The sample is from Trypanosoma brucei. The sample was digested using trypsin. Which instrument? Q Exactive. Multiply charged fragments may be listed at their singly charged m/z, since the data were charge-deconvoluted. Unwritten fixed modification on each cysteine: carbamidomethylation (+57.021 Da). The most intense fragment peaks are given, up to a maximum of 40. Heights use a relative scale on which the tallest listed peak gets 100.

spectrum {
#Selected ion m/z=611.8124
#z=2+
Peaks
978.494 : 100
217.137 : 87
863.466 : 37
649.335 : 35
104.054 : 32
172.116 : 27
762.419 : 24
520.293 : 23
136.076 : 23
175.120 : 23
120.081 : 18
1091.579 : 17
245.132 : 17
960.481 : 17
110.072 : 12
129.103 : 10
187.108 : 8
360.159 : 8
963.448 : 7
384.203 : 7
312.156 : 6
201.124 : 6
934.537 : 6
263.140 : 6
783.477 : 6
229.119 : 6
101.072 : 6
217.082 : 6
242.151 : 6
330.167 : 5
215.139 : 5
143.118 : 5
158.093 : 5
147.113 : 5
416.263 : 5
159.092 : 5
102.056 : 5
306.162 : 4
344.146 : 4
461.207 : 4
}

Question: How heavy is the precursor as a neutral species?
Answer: Computed: 1221.610 Da. Method: (m/z − 1.00728) × 2.

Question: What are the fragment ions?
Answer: y1 +R = 175.120; y2 +M = 306.162; y4 +TL = 520.293; y5 +E = 649.335; y6 +L = 762.419; y7 +T = 863.466; y8 +D = 978.494; y9 +L = 1091.579; b2 +ML = 245.132; b3 +D = 360.159; b4 +T = 461.207; y1-17 = 158.093; y8-18 = 960.481; a2 = 217.137; internal LD-28 = 201.124; internal TL = 215.139; internal DT = 217.082; internal LD = 229.119; internal LDT-18 = 312.156; internal LDT = 330.167; imm(E) = 102.056; imm(M) = 104.054

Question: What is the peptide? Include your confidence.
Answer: MLDTLETLMR, 99%